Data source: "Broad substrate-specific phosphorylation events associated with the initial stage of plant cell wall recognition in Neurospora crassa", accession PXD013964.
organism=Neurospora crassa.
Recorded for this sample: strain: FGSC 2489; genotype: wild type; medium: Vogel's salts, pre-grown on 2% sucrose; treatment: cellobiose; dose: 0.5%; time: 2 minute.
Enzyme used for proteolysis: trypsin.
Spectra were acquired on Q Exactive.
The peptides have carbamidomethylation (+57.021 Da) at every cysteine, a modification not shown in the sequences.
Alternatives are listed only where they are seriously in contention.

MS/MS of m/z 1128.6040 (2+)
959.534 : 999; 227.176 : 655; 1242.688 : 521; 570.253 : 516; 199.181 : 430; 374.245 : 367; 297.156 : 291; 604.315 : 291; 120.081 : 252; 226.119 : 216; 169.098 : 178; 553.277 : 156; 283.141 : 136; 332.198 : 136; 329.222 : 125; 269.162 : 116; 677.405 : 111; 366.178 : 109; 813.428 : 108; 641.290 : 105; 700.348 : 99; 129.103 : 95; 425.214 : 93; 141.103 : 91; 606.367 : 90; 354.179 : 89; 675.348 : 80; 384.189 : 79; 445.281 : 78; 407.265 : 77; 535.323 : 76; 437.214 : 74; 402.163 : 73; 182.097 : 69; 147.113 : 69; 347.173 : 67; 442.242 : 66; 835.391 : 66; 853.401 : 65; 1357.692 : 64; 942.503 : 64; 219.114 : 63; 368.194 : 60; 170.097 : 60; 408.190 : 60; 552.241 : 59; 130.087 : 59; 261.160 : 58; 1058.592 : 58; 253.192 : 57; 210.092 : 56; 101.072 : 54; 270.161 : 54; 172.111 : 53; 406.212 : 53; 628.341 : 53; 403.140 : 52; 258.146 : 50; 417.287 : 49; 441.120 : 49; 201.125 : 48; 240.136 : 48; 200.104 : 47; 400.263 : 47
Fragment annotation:
ion	m/z
Imm-Q	101.072
Imm-F	120.081
y1-H2O	129.103
y1-NH3	130.087
AP-CO internal	141.103
y1	147.113
AP internal	169.098
a2	199.181
QA internal	200.104
FA internal	219.114
PAG internal	226.119
b2	227.176
APA internal	240.136
IF internal	261.160
PGQ internal	283.141
APAG internal	297.156
IFA internal	332.198
AQF internal	347.173
PGQA internal	354.179
b3	374.245
PAGAS internal	384.189
y3	407.265
a4	417.287
PGQAA internal	425.214
b4	445.281
y4	535.323
PGQAAQ internal	553.277
y5	606.367
y6	677.405
y17-H2O^2	813.428
y9-NH3	942.503
y9	959.534
y10	1058.592
y12	1242.688
First choice: LIFAPAGASADPSVPGQAAQFLK (high)
Molecular formula: C104H162N26O30
Monoisotopic mass: 2255.1950 Da
Bonds covered: 11 of 22
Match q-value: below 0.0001
Protein: pyridoxal 5'-phosphate synthase (pdx-4, Q7S8J8)
Protein's organism: Neurospora crassa
Residues the ladder does not order: P5-D11, P12-S13, P15-Q17, F21-L22